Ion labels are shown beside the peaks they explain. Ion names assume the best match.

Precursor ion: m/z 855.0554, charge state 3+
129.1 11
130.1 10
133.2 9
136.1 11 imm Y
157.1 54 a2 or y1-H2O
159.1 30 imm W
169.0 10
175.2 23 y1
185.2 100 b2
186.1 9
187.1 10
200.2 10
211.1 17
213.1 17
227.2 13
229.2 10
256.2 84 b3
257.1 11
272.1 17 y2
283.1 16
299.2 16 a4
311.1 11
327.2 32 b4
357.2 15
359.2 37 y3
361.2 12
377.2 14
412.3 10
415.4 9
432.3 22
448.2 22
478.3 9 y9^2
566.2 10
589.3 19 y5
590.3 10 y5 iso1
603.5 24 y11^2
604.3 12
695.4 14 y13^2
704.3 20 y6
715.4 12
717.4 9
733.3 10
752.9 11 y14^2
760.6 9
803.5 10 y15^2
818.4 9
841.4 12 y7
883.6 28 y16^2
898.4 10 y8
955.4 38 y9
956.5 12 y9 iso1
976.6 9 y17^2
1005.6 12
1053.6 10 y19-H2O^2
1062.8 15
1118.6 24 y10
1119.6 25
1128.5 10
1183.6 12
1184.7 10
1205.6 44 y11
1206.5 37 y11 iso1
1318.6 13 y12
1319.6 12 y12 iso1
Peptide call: ALAALDGWC[Carbamidomethyl]TDALSYGGHDTESPR (0.99)
Elemental formula: C109H163N31O39S
Calculated mass: 2562.1445 Da
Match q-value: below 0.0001
Protein: L-cysteine:1D-myo-inositol 2-amino-2-deoxy-alpha-D-glucopyranoside ligase (mshC, A0QZY0)
Location: 375-398
Organism: Mycolicibacterium smegmatis
Precursor neutral mass: 2562.144 Da

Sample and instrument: The sample was obtained from Mycolicibacterium smegmatis. Experimental condition: material: whole cells; medium: Middlebrook 7H9; time: mid-exponential phase (OD600 0.8); genotype: wild type. For digestion, trypsin was used. Which instrument? Orbitrap Fusion. Fragment masses are of low resolution, good to about 0.5 m/z.